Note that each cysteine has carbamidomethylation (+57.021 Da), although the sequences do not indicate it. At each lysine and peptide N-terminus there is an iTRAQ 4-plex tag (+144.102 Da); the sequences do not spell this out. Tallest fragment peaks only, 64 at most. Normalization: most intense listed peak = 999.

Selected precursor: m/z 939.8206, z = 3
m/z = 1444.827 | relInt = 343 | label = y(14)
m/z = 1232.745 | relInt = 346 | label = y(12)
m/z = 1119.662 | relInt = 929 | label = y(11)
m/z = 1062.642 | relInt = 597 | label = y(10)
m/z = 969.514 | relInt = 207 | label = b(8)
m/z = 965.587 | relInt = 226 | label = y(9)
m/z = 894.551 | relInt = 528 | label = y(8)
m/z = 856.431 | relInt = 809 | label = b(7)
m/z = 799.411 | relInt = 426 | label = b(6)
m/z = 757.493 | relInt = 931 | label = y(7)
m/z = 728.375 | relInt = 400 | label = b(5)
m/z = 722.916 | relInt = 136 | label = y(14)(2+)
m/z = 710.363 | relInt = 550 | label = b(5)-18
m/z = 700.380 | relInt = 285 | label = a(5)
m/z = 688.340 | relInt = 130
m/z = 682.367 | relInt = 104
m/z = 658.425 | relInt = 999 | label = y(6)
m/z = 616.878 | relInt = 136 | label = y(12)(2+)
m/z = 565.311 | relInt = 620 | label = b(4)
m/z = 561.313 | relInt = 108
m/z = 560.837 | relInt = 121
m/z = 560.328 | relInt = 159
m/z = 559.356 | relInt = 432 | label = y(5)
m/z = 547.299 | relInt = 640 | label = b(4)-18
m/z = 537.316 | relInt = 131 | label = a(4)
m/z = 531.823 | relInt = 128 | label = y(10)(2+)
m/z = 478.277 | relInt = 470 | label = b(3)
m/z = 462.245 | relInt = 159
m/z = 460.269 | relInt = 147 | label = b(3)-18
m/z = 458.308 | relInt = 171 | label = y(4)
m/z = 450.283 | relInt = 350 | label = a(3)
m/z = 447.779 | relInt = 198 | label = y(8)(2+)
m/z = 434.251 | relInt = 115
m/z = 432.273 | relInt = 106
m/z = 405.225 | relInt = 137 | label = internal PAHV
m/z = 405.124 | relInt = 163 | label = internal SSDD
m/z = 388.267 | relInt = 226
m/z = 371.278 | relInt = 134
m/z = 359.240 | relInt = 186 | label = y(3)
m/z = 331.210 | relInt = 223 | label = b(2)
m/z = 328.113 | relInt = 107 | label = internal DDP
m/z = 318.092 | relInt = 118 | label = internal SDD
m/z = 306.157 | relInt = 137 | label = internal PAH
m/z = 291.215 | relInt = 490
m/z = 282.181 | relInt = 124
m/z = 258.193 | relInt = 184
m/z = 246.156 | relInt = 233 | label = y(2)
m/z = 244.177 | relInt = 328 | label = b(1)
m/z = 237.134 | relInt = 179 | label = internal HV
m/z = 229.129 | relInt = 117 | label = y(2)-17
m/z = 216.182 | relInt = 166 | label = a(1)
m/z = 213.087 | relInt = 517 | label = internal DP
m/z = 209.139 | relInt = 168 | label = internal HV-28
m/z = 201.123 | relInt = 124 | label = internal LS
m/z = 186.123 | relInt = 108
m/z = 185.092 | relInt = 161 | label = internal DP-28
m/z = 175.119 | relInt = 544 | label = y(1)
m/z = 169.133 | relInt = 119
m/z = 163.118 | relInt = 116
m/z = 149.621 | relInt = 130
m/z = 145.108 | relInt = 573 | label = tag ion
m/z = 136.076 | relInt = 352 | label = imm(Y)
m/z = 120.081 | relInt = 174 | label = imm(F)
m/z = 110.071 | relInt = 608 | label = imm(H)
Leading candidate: VSFSYAGLSSDDPDLGPAHVVTVIAR, confident, 99%
Mods: only the fixed ones; Precursor mass error: -2.4 ppm; Bond coverage: 21 of 25; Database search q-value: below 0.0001; Source protein: Transmembrane protein 43 (Tmem43, Q9DBS1); Position in protein: 241-266; Protein's organism: Mus musculus

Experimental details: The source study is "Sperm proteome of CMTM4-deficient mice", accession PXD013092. Origin (species): Mus musculus. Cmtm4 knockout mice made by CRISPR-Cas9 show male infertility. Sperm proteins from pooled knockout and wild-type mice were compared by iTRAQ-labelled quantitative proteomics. Experimental condition: material: sperm; itraq mix: Cmtm4 knockout and wild type. Peptides were produced with trypsin as the protease. Spectrometer: Q Exactive.